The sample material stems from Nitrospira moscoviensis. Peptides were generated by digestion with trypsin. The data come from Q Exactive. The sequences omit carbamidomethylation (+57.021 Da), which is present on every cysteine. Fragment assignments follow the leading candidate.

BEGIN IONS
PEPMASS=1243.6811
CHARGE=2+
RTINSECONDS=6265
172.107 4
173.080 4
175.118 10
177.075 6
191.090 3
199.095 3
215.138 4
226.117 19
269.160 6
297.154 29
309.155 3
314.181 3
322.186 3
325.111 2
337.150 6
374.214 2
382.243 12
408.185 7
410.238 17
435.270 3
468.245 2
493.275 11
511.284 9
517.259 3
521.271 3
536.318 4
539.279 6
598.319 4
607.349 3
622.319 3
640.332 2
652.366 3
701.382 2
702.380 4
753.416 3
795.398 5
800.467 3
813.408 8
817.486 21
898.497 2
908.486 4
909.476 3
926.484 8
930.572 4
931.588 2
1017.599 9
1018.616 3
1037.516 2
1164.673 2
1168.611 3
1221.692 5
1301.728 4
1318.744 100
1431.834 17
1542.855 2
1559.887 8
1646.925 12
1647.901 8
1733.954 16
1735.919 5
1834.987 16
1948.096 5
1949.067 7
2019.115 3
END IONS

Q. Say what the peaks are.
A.
m/z 175.118: y1 +R
m/z 322.186: y2 +F
m/z 435.270: y3 +L
m/z 536.318: y4 +T
m/z 607.349: y5 +A
m/z 817.486: y7 +PL
m/z 930.572: y8 +L
m/z 1017.599: y9 +S
m/z 1164.673: y10 +F
m/z 1221.692: y11 +G
m/z 1318.744: y12 +P
m/z 1431.834: y13 +L
m/z 1559.887: y14 +Q
m/z 1646.925: y15 +S
m/z 1733.954: y16 +S
m/z 1834.987: y17 +T
m/z 1948.096: y18 +L
m/z 2019.115: y19 +A
m/z 468.245: b5
m/z 539.279: b6 +A
m/z 652.366: b7 +L
m/z 753.416: b8 +T
m/z 1168.611: b12
m/z 800.467: y7-NH3
m/z 1301.728: y12-NH3
m/z 1542.855: y14-NH3
m/z 521.271: b6-H2O
m/z 909.476: b10-H2O
m/z 1037.516: b11-H2O
m/z 215.138: a2
m/z 511.284: a6
m/z 226.117: internal-PGA
m/z 297.154: internal-PGAA
m/z 410.238: internal-PGAAL

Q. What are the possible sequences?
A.
* LEPGAALTSSQLPGFSLPLATLFR 0.99

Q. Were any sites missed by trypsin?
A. No missed cleavages.

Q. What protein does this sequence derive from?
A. Putative restriction endonuclease domain-containing protein (NITMOv2_3269, A0A0K2GFC9), residues 161 to 184.

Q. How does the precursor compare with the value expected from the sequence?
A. Compared with the calculated m/z (1243.6863), the error amounts to -4.2 ppm.

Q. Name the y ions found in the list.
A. y1, y2, y3, y4, y5, y7, y8, y9, y10, y11, y12, y13, y14, y15, y16, y17, y18 and y19.